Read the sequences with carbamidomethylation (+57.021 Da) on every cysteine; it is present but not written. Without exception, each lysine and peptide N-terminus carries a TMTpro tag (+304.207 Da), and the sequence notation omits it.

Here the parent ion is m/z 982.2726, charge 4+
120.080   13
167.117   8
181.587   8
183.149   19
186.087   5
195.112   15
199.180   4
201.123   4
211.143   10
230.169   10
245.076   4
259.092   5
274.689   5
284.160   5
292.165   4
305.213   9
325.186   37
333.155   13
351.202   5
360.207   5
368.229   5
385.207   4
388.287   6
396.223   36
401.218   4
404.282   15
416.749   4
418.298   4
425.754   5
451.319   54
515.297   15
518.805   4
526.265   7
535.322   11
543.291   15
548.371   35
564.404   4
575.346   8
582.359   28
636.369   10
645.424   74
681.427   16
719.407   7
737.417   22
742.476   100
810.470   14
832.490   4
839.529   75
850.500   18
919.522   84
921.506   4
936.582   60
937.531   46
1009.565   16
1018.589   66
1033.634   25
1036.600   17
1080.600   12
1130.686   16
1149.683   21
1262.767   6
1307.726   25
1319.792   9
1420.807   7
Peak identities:
451.319  y1 +K
548.371  y2 +P
274.689  y2^2
645.424  y3 +P
742.476  y4 +P
839.529  y5 +P
936.582  y6 +P
1033.634  y7 +P
1130.686  y8 +P
404.282  b1 +V
535.322  b2 +M
636.369  b3 +T
737.417  b4 +T
850.500  b5 +L
937.531  b6 +S
1036.600  b7 +V
1149.683  b8 +L
1262.767  b9 +L
1319.792  b10 +G
719.407  b4-H2O
832.490  b5-H2O
919.522  b6-H2O
1018.589  b7-H2O
167.117  internal PP-CO
195.112  internal PP
201.123  internal LS
245.076  internal DE
259.092  internal EE
292.165  internal PPP
385.207  internal LGVD
305.213  cleaved tag
Candidate sequences:
1. VMTTLSVLLGVDLGSMDEEEEAATPPPPPPPK	firm, 99%
Calculated monoisotopic mass: 3925.0601 Da
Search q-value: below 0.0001
Order taken from the database: V11-T24

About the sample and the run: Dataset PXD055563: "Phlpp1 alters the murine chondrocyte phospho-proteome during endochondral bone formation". The sample was sourced from Mus musculus. The sample: material: chondrocytes; extract: total protein (unenriched); fraction: 09. Protease used: trypsin. What were the spectra measured on? Orbitrap Fusion Lumos.